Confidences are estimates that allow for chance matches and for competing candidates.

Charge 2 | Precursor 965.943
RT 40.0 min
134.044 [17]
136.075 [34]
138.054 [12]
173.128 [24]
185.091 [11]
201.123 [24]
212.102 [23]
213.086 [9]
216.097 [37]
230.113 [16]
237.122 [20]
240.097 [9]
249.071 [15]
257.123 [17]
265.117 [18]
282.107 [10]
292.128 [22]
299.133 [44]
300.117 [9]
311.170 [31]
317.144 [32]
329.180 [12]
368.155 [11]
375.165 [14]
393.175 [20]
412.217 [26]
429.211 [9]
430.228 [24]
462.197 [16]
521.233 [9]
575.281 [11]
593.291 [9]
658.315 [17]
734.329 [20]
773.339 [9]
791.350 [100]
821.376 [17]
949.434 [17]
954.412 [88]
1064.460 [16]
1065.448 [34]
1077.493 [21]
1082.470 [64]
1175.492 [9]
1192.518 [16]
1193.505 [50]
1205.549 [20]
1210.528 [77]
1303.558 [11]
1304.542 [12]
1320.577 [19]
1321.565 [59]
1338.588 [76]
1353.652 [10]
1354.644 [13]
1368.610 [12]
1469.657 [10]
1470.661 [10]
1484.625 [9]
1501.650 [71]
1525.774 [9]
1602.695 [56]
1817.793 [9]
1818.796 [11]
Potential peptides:
1. ISQTYQQQYGRSLEDD (prob. 99%)
PTMs: none
Chemical formula: C81H123N23O32
Share of listed intensity explained: 83%
Neutral mass: 1929.871 Da
Ions assigned:
134.044 [17] [y1+]
136.075 [34] [imm Y]
138.054 [12] [?]
173.128 [24] [a2+]
185.091 [11] [?]
201.123 [24] [b2+]
212.102 [23] [QT-H2O internal]
213.086 [9] [?]
216.097 [37] [SQ internal]
230.113 [16] [QT internal]
237.122 [20] [TY-CO internal]
240.097 [9] [?]
249.071 [15] [y2+]
257.123 [17] [QQ internal]
265.117 [18] [TY internal]
282.107 [10] [?]
292.128 [22] [YQ internal]
299.133 [44] [SQT-H2O internal]
300.117 [9] [?]
311.170 [31] [b3-H2O+]
317.144 [32] [SQT internal]
329.180 [12] [b3+]
368.155 [11] [?]
375.165 [14] [QTY-H2O internal]
393.175 [20] [QTY internal]
412.217 [26] [b4-H2O+]
429.211 [9] [?]
430.228 [24] [b4+]
462.197 [16] [?]
521.233 [9] [QTYQ internal]
575.281 [11] [b5-H2O+]
593.291 [9] [b5+]
658.315 [17] [?]
734.329 [20] [y6+]
773.339 [9] [y7-H2O+]
791.350 [100] [y7+]
821.376 [17] [?]
949.434 [17] [?]
954.412 [88] [y8+]
1064.460 [16] [y9-H2O+]
1065.448 [34] [y9-NH3+]
1077.493 [21] [?]
1082.470 [64] [y9+]
1175.492 [9] [?]
1192.518 [16] [y10-H2O+]
1193.505 [50] [y10-NH3+]
1205.549 [20] [?]
1210.528 [77] [y10+]
1303.558 [11] [?]
1304.542 [12] [?]
1320.577 [19] [y11-H2O+]
1321.565 [59] [y11-NH3+]
1338.588 [76] [y11+]
1353.652 [10] [b11+]
1354.644 [13] [b11+ 13C]
1368.610 [12] [?]
1469.657 [10] [?]
1470.661 [10] [?]
1484.625 [9] [y12-NH3+]
1501.650 [71] [y12+]
1525.774 [9] [?]
1602.695 [56] [y13+]
1817.793 [9] [y15+]
1818.796 [11] [y15+ 13C]

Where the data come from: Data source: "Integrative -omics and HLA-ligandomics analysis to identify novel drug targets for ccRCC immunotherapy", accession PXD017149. organism=Homo sapiens. Sample conditions: material: tumor tissue; clinical group: clear cell renal cell carcinoma; extract: HLA class II peptides (Tü39 and L243 immunoprecipitation). The workflow contained no protease digestion step. Instrument = LTQ Orbitrap; fragmentation = HCD.